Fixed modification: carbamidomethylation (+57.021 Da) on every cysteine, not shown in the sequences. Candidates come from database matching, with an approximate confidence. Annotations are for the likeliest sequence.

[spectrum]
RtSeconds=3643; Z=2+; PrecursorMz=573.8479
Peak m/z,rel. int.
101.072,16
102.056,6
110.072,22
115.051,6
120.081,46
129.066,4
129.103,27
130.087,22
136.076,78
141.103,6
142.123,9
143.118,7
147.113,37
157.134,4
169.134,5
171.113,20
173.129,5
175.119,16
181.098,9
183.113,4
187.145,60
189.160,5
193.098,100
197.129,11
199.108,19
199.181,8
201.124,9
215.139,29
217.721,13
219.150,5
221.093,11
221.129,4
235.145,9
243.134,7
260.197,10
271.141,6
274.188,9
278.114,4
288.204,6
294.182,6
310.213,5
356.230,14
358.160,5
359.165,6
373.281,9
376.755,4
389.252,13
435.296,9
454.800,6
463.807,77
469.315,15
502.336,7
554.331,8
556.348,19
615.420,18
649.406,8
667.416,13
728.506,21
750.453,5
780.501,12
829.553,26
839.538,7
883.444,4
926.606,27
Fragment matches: 147.113: y1 +K | 260.197: y2 +L | 373.281: y3 +L | 615.420: y4 +K[GG] | 728.506: y5 +I | 829.553: y6 +T | 926.606: y7 +P | 463.807: y7^2+ | 221.093: b2 +GY | 129.103: y1-18 | 130.087: y1-17 | 454.800: y7-18^2+ | 193.098: a2 | 171.113: internal PT-28 | 181.098: internal PT-18 | 187.145: internal TI-28 | 197.129: internal TI-18 | 199.108: internal PT | 215.139: internal TI | 356.230: internal IK[GG] | 469.315: internal IK[GG]L | 554.331: internal PTIK[GG] | 667.416: internal PTIK[GG]L | 780.501: internal PTIK[GG]LL | 136.076: imm(Y)
Sequence: GYPTIK[GG]LLK - uncertain or GYPTIK[GG]ILK - uncertain
Leucine and isoleucine cannot be told apart here.
Measured neutral mass: 1145.681 Da

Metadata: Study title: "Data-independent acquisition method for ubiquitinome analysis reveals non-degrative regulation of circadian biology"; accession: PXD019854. Organism(s): Homo sapiens. The study develops a data-independent acquisition workflow for antibody-enriched diGly (ubiquitin remnant) peptides and applies it to TNF signaling and the circadian ubiquitinome in human cell lines. Conditions of this sample: strain: U2OS; material: cells; treatment: MG132 (proteasome inhibitor); dose: 10 µM; time: 4 h; medium: DMEM with 10% fetal bovine serum; extract: diGly (K-ε-GG) antibody enrichment; fraction: pool P2. The digestion used trypsin. The instrument was Q Exactive, and the fragmentation method was HCD.